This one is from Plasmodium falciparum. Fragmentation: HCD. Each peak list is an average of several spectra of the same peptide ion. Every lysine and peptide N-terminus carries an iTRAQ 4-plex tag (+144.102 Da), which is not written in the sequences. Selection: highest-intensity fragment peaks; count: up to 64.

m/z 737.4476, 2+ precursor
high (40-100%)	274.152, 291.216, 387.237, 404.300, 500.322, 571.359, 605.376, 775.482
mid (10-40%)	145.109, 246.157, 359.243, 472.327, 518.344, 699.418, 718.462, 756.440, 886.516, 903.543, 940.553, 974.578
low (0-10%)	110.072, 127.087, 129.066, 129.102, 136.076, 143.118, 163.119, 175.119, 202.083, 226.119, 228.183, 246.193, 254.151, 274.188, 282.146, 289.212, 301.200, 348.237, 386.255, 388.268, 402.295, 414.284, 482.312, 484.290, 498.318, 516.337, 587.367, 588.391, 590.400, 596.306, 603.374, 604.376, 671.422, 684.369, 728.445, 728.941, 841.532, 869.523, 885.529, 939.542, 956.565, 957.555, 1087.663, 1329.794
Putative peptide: ELIAQGISNLK
Reliability: confident
Formula: C60[13C]6H116N16[15N]2O19
Theoretical neutral mass: 1472.8806 Da
Order not shown by the fragments: none
Fragment assignments: 291.216 y1 +K; 404.300 y2 +L; 518.344 y3 +N; 605.376 y4 +S; 718.462 y5 +I; 775.482 y6 +G; 903.543 y7 +Q; 974.578 y8 +A; 1087.663 y9 +I; 274.152 b1 +E; 387.237 b2 +L; 500.322 b3 +I; 571.359 b4 +A; 699.418 b5 +Q; 756.440 b6 +G; 869.523 b7 +I; 956.565 b8 +S; 274.188 y1-NH3; 587.367 y4-H2O; 885.529 y7-H2O; 886.516 y7-NH3; 957.555 y8-NH3; 482.312 b3-H2O; 246.157 a1; 359.243 a2; 472.327 a3; 671.422 a5; 841.532 a7; 728.445 precursor-H2O 2+; 728.941 precursor-NH3 2+; 202.083 int(SN); 145.109 tag ion